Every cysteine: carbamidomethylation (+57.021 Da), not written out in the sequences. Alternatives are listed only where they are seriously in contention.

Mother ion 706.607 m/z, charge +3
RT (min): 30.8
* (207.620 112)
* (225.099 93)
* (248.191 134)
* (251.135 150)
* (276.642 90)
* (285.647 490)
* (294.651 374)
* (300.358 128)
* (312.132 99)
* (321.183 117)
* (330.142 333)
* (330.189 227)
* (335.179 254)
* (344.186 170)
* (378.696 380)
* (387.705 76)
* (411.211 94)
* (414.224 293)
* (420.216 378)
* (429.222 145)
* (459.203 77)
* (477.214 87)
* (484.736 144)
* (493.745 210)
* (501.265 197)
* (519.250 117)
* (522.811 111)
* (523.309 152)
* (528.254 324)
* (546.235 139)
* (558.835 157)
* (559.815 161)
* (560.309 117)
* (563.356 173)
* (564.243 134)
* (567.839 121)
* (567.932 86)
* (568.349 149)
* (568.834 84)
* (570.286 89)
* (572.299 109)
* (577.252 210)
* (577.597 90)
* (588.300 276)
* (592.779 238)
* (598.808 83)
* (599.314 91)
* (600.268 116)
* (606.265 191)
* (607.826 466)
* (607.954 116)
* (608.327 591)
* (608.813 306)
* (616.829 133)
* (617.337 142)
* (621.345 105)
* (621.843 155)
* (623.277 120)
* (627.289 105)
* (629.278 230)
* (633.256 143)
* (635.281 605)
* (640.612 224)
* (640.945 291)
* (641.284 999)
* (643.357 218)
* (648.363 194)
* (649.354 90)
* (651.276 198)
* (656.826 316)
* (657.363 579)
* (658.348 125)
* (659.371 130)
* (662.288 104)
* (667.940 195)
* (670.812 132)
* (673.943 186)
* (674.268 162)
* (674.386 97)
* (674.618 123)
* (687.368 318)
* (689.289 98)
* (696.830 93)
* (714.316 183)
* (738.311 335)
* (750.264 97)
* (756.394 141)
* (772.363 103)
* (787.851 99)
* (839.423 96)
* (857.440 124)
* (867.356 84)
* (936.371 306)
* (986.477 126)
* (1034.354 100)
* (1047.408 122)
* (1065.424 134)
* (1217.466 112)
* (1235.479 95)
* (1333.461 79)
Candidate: R(+6)GGHSSVS(ph)TES(ph)ESSSFHSS - 75% or R(+6)GGHSSVST(ph)ES(ph)ESSSFHSS - 20%
Positional isomers that this scan does not fully resolve.
Source protein: C-X-C chemokine receptor type 4 (CXCR4, P61073); Organism: Homo sapiens
Annotation, taking the likeliest candidate:
ion	m/z
b6-H2O++	285.647
b8-H3PO4++	378.696
b6++	294.651
y7+	738.311
y3+	330.142
b7+	687.368
y9-H3PO4+	936.371
b6+	588.300
b7-H2O++	335.179
b10-H3PO4++	493.745
y6+	651.276
b5+	501.265
p-H3PO4+++	673.943
b7++	344.186
b5++	251.135
b9-H3PO4++	429.222
y6-H2O+	633.256
b8-H3PO4+	756.394
y5-H2O+	546.235
y5+	564.243
y10-H3PO4+	1065.424
a7+	659.371
b10-H3PO4+	986.477
b9-H3PO4+	857.440
b4++	207.620
y9+	1034.354
y3-H2O+	312.132
b6-H2O+	570.286
y4+	477.214
y8+	867.356
y12-H3PO4+	1333.461
y4-H2O+	459.203

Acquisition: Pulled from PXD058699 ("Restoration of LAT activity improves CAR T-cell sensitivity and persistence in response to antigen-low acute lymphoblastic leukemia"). Sample origin: Homo sapiens. Sample details: strain: Jurkat (CD22BBz CAR clone) co-incubated with NALM6; material: cells; time: 15 min co-incubation; extract: phosphopeptides (TiO2 and Fe-NTA enrichment); fraction: high pH fraction 11. Proteins were cut into peptides with trypsin. Mass spectrometer Q Exactive HF-X, fragmentation HCD.